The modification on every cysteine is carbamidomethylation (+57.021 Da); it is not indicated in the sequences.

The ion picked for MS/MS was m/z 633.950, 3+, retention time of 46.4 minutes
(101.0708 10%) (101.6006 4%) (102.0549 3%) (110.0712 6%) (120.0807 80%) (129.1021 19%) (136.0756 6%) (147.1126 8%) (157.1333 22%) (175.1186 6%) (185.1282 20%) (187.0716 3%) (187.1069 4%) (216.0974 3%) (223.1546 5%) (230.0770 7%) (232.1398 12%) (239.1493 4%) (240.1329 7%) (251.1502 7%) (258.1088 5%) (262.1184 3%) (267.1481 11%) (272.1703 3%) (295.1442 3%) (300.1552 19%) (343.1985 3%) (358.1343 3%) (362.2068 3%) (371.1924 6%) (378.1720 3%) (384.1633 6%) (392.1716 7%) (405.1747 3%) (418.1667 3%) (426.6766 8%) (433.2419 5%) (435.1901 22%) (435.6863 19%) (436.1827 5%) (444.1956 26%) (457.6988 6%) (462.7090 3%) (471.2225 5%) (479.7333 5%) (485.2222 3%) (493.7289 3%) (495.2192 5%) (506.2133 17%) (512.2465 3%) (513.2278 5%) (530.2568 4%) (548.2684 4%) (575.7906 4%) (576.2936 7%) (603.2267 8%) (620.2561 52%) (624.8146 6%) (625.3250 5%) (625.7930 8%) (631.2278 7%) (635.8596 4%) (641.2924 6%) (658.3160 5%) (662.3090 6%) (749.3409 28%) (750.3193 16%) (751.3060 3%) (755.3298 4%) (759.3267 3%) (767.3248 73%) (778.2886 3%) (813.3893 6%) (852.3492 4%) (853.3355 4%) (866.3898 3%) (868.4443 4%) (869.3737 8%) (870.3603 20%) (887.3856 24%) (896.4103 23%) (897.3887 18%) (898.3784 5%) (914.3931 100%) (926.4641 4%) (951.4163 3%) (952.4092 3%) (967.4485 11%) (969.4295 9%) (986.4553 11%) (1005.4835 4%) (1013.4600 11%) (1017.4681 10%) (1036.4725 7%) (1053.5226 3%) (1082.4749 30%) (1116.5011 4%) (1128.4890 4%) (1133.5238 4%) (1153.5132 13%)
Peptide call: QKGSEQNDVFFNNCGR
Est. probability: 0.99
Formula: C78H118N26O28S; Monoisotopic mass: 1898.8330 Da; From protein: Chorismate synthase (aroC, A0A6N2RBV6); Position in protein: 256-271; Species: Bacteroides intestinalis; Observed mass: 1898.828 Da; Residues the ladder does not order: Q1-S4
Peak annotations:
y7: 914.3931
b2-H2O²⁺: 120.0807
y6: 767.3248
y5: 620.2561
b8²⁺: 444.1956
b8: 887.3856
b8-H2O²⁺: 435.1901
b8-NH3: 870.3603
b8-NH3²⁺: 435.6863
y4: 506.2133
y12²⁺: 750.3193
y2: 232.1398
b9: 986.4553
y8: 1013.4600
int(FF-CO): 267.1481
a1: 101.0708
b9-NH3: 969.4295
y5-NH3: 603.2267
b8-H2O: 869.3737
int(ND): 230.0770
b2-NH3: 240.1329
y3: 392.1716
y6²⁺: 384.1633
y1: 175.1186
y7²⁺: 457.6988
b6-NH3: 641.2924
b6: 658.3160
int(EQ): 258.1088
b5-NH3: 513.2278
b2-H2O: 239.1493
b7-NH3: 755.3298
y9: 1128.4890
b5: 530.2568
b10: 1133.5238
b10-NH3: 1116.5011
b9²⁺: 493.7289
b7-NH3²⁺: 378.1720
E immonium: 102.0549
int(FF): 295.1442
b5-H2O: 512.2465
int(FN): 262.1184
int(QND): 358.1343
Likely interfering peptide: IADAFSNDANTK, charge 2, m/z 633.80; its peaks: y1 147.1126, b2 185.1282, b3 300.1552, b4 371.1924, y4 433.2419, y5 548.2684, y6 662.3090, y7 749.3409, y8 896.4103, y9 967.4485, y10 1082.4749, y11 1153.5132

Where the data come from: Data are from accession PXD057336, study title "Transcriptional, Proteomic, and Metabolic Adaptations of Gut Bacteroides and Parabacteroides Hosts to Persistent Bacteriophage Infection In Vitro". The proteins had been digested by trypsin. Measured on Orbitrap Exploris 480 (HCD).